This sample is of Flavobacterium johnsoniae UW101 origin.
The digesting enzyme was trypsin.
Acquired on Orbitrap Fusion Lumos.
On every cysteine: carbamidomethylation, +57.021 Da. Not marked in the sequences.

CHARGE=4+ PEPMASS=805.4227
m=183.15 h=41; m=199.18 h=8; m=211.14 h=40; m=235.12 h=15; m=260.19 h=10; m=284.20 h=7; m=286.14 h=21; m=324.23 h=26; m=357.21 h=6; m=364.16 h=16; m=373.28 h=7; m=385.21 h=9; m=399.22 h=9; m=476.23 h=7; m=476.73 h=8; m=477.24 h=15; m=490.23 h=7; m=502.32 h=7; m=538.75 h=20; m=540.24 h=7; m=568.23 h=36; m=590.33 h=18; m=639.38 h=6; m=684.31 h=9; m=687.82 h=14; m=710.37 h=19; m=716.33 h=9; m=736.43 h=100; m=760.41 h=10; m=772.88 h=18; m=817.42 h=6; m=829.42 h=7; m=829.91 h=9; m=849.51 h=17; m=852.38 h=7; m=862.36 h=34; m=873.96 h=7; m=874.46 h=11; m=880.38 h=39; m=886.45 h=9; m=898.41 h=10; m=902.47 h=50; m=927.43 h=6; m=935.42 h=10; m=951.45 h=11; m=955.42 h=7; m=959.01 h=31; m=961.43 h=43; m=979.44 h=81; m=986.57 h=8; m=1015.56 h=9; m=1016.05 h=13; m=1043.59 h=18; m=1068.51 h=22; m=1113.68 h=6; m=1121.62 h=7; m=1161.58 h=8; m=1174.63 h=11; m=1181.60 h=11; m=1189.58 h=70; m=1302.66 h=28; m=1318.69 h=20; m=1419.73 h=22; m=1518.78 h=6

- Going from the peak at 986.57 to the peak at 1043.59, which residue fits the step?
  Gap 57.02: glycine (G), residue mass 57.02.

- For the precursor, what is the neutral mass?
  M = (m/z − 1.00728) × 4 = 3217.662 Da.

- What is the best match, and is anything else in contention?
  DSEVHPNTVPIILGLDVTGSMGHIPHELIK
ID confidence: near certain
Also possible: none found

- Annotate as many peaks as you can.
  PI-CO internal = 183.15 | PI internal = 211.14 | HP internal = 235.12 | y2 = 260.19 | ILG internal = 284.20 | GLD internal = 286.14 | PII internal = 324.23 | PHE internal = 364.16 | y3 = 373.28 | GLDV internal = 385.21 | LGLD internal = 399.22 | IPHE internal = 477.24 | b9 2+ = 490.23 | y4 = 502.32 | b10 2+ = 538.75 | a5 = 540.24 | b5 = 568.23 | PHELI internal = 590.33 | y5 = 639.38 | y13 2+ = 710.37 | y6 = 736.43 | y15 2+ = 817.42 | y7 = 849.51 | a8 = 852.38 | b8-H2O = 862.36 | y16 2+ = 873.96 | y16 2+ iso1 = 874.46 | b8 = 880.38 | y17 2+ = 902.47 | a9 = 951.45 | y18 2+ = 959.01 | b9-H2O = 961.43 | b9 = 979.44 | y8 = 986.57 | y19 2+ = 1015.56 | y19 2+ iso1 = 1016.05 | y9 = 1043.59 | a11 = 1161.58 | y10 = 1174.63 | b11 = 1189.58 | b12 = 1302.66 | y12 = 1318.69 | y13 = 1419.73